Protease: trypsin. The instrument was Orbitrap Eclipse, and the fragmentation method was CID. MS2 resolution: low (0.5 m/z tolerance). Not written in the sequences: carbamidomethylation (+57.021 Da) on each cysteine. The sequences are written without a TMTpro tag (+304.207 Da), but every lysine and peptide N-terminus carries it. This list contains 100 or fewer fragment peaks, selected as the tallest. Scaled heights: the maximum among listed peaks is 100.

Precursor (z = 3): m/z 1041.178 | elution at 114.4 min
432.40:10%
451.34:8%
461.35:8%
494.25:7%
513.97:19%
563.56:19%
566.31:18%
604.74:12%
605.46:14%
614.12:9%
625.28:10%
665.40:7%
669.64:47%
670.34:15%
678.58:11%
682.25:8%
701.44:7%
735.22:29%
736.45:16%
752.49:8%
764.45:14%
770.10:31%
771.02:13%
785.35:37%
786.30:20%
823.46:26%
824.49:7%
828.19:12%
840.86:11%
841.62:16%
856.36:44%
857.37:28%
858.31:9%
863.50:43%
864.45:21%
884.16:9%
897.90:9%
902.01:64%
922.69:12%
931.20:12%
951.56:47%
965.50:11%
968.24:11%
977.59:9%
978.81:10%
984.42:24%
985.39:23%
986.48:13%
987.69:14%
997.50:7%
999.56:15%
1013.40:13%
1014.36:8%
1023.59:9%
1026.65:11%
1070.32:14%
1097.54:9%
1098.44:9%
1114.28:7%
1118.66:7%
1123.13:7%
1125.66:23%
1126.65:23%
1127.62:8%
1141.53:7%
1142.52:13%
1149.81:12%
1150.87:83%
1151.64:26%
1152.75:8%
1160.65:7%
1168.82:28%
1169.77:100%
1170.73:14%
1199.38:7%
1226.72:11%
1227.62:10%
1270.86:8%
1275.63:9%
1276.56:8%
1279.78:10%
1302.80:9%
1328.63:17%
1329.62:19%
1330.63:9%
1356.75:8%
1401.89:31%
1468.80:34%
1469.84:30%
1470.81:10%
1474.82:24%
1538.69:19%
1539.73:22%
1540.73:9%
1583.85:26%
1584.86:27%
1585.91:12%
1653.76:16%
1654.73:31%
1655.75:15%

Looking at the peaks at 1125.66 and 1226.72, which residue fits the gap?
The residue matching the gap of 101.06 is threonine (T), residue mass 101.05.

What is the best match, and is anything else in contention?
1. AMGSIVYVTEIDPICALQACMDGFR, probability 0.99

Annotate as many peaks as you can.
856.36 is y(7), 863.50 is b(6), 785.35 is y(6), 1468.80 is b(11), 770.10 is y(13)++, 1469.84 is b(11) isotope, 857.37 is y(7) isotope, 1584.86 is b(12) isotope, 1583.85 is b(12), 984.42 is y(8), 1125.66 is b(8), 1539.73 is y(13) isotope, 864.45 is b(6) isotope, 786.30 is y(6) isotope, 1538.69 is y(13), 1328.63 is y(11), 1653.76 is y(14), 764.45 is b(5), 1026.65 is b(7), 1226.72 is b(9), 1227.62 is b(9) isotope, 1279.78 is y(22)++, 625.28 is y(5), 1097.54 is y(9), 884.16 is y(15)++, 977.59 is b(15)++, 494.25 is y(4)

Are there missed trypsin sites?
Count: 0.

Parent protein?
Adenosylhomocysteinase 3 (AHCYL2, Q96HN2), residues 413 to 437.